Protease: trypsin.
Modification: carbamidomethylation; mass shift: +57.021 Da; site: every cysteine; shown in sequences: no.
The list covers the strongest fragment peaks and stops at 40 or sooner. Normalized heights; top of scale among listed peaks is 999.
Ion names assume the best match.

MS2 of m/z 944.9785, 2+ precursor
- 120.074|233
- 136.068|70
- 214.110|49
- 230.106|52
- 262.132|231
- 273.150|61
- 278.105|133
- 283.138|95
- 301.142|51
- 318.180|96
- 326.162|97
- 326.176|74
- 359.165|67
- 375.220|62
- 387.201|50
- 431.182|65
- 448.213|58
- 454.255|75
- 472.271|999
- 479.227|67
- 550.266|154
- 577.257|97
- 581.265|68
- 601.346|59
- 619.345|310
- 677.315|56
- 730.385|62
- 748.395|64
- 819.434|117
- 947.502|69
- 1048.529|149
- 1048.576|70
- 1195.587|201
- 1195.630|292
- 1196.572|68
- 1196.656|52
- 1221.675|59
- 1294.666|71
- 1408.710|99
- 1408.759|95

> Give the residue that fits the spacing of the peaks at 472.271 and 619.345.
Taking the difference yields 147.074, in agreement with phenylalanine (F), residue mass 147.068.

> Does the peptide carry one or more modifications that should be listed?
None.

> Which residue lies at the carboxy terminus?
Lysine, written K.

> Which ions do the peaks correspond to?
y3 at 375.220; y4 at 472.271; y5 at 619.345; y6 at 748.395; y7 at 819.434; y8 at 947.502; y9 at 1048.529; y10 at 1195.587; y11 at 1294.666; y12 at 1408.710; b3 at 318.180; y5-H2O at 601.346; y6-H2O at 730.385

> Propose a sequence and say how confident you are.
LGFYNVFTQAEFPLDK
Confidence: confident, 99%